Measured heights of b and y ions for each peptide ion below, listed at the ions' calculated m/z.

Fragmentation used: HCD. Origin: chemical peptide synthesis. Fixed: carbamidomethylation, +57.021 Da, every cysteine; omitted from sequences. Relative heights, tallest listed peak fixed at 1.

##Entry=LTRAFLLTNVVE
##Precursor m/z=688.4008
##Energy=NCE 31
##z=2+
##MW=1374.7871
148.060 , 0.32 = y1
215.139 , 0.04 = b2
247.129 , 0.68 = y2
346.197 , 0.03 = y3
351.719 , 0.03 = b6(2+)
371.240 , 0.03 = b3
408.261 , 0.11 = b7(2+)
442.277 , 0.03 = b4
458.784 , 0.12 = b8(2+)
515.806 , 0.33 = b9(2+)
565.340 , 0.49 = b10(2+)
589.346 , 0.13 = b5
702.430 , 0.34 = b6
815.514 , 0.46 = b7
916.561 , 0.25 = b8
1030.604 , 1.00 = b9
1129.673 , 0.74 = b10
1228.741 , 0.07 = b11

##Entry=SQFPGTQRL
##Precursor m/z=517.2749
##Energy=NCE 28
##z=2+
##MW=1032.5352
132.102 , 0.01 = y1
216.098 , 0.71 = b2
336.195 , 0.18 = y6(2+)
363.166 , 0.14 = b3
409.730 , 0.17 = y7(2+)
517.309 , 0.04 = y4
574.331 , 0.07 = y5
671.383 , 1.00 = y6
818.452 , 0.38 = y7

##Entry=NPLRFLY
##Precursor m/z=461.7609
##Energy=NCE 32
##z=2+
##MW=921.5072
182.081 , 1.00 = y1
295.165 , 0.08 = y2
404.739 , 0.33 = y6(2+)
481.288 , 0.10 = b4
598.335 , 0.35 = y4
628.357 , 0.09 = b5
711.419 , 0.48 = y5
741.441 , 0.12 = b6
808.472 , 0.20 = y6

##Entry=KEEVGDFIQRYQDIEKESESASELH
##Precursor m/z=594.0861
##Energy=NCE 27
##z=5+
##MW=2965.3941
156.077 , 0.50 = y1
243.121 , 0.09 = y4(2+)
258.145 , 0.03 = b2
269.161 , 0.18 = y2
278.640 , 0.03 = y5(2+)
322.156 , 0.05 = y6(2+)
329.656 , 0.02 = b6(2+)
387.187 , 0.08 = b3
398.203 , 0.08 = y3
403.190 , 0.03 = b7(2+)
459.732 , 0.02 = b8(2+)
485.235 , 0.52 = y4
486.256 , 0.16 = b4
543.277 , 0.06 = b5
556.273 , 0.15 = y5
558.762 , 0.06 = y10(2+)
601.812 , 0.04 = b10(2+)
623.283 , 0.08 = y11(2+)
640.969 , 0.09 = y16(3+)
643.305 , 0.13 = y6
658.304 , 0.54 = b6
679.825 , 0.06 = y12(2+)
683.656 , 1.00 = y17(3+)
703.348 , 0.03 = b17(3+)
721.350 , 0.39 = y18(3+)
732.359 , 0.05 = b18(3+)
737.339 , 0.06 = y13(2+)
747.373 , 0.06 = b12(2+)
770.373 , 0.13 = y19(3+)
772.347 , 0.02 = y7
775.373 , 0.08 = b19(3+)
804.384 , 0.10 = b20(3+)
804.886 , 0.19 = b13(2+)
805.373 , 0.68 = b7
808.715 , 0.02 = y20(3+)
827.722 , 0.02 = y21(3+)
828.063 , 0.03 = b21(3+)
859.379 , 0.05 = y8
861.428 , 0.10 = b14(2+)
918.457 , 0.04 = b8
925.950 , 0.13 = b15(2+)
988.422 , 0.04 = y9